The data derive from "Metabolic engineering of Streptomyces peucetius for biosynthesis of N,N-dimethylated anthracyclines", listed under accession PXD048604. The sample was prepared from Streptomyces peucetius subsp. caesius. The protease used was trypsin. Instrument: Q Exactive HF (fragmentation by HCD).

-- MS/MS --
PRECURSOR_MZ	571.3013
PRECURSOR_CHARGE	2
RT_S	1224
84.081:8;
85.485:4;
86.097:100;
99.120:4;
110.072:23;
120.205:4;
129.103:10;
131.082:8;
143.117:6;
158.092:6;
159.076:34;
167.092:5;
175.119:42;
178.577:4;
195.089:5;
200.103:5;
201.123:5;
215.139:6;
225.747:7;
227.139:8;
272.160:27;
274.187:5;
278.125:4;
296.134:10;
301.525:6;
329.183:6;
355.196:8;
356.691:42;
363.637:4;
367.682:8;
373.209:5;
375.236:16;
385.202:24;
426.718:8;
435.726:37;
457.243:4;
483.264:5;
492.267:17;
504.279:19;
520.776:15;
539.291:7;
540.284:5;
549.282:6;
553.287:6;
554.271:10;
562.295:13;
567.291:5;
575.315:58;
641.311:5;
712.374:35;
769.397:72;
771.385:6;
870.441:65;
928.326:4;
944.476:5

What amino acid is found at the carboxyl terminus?
Arginine [R].

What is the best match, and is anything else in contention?
  TGLTGHAETVR - very strong

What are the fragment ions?
- immonium L/I, 86.097
- immonium H, 110.072
- a_2, 131.082
- y_1-NH3, 158.092
- b_2, 159.076
- internal-GH-CO, 167.092
- y_1, 175.119
- internal-GH, 195.089
- internal-TV, 201.123
- internal-LT, 215.139
- b_3, 272.160
- y_2, 274.187
- internal-TGH-H2O, 278.125
- internal-TGH, 296.134
- internal-GLTG, 329.183
- b_4-H2O, 355.196
- y_6 2+, 356.691
- b_4, 373.209
- y_3, 375.236
- y_7 2+, 385.202
- y_8-H2O 2+, 426.718
- y_8 2+, 435.726
- y_9-H2O 2+, 483.264
- y_9 2+, 492.267
- y_4, 504.279
- y_10 2+, 520.776
- a_6, 539.291
- b_6-H2O, 549.282
- parent-H2O 2+, 562.295
- b_6, 567.291
- y_5, 575.315
- y_6, 712.374
- y_7, 769.397
- y_8, 870.441

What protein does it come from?
Peptide methionine sulfoxide reductase MsrA (msrA, A0ABY6IAP7), residues 92 to 102.

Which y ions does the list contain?
y1, y2, y3, y4, y5, y6, y7, y8, y9 and y10.